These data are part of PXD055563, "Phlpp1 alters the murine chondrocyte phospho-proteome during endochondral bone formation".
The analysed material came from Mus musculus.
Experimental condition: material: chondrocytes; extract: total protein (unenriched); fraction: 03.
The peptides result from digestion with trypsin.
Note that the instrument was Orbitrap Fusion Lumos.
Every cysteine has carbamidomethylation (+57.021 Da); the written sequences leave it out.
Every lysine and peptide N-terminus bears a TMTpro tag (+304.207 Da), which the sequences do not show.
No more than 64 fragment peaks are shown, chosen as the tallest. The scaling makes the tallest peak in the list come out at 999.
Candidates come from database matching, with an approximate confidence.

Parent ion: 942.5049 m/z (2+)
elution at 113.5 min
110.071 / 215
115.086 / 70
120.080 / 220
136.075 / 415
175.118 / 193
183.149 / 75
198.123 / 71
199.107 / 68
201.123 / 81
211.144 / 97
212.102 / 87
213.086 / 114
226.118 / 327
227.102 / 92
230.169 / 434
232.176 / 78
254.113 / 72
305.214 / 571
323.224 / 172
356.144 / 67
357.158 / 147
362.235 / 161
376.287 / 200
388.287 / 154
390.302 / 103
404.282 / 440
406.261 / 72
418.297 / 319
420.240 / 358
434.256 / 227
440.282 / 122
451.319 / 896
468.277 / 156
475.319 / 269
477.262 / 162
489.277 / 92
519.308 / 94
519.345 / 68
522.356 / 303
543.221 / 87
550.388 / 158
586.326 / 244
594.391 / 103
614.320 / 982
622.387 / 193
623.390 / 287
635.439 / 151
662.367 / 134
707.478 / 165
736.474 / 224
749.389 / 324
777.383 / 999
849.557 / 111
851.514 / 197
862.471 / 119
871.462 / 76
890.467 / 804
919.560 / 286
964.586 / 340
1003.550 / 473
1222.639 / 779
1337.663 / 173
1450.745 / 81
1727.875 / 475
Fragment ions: y1 175.12 | y4 489.28 | y11 1222.64 | y12 1337.66 | y13 1450.75 | b1 434.26 | b3 662.37 | a1 406.26 | a2 519.35 | imm Y 136.08 | intact tag 305.21
Call: EIN(+0.98)GLASYLENLSR, moderate, 70% / other, very low, 30%
Neutral mass: 1882.995 Da